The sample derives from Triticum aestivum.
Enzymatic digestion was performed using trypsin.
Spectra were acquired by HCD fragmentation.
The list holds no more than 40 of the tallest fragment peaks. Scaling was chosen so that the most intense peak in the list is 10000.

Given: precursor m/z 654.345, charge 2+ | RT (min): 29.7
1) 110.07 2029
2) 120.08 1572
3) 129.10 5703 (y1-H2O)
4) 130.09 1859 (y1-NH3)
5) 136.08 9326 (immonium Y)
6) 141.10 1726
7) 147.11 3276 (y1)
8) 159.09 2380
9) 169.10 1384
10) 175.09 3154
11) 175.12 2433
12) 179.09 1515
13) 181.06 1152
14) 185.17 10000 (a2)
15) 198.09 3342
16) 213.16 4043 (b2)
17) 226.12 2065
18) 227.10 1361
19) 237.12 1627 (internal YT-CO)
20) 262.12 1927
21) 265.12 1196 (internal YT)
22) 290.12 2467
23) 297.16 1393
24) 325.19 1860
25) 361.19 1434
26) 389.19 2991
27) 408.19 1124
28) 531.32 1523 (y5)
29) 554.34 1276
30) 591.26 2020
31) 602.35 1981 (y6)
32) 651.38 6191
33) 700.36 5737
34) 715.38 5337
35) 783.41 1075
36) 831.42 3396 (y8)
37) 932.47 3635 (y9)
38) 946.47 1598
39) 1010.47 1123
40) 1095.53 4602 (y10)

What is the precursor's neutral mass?
It comes to 1306.675 Da, via (m/z − 1.00728) × 2.

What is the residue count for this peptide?
It contains 12 residues.

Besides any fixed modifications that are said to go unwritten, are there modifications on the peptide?
No, nothing to report.

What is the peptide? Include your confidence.
LVYTNDAGEVVK - confident

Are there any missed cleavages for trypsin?
No, none.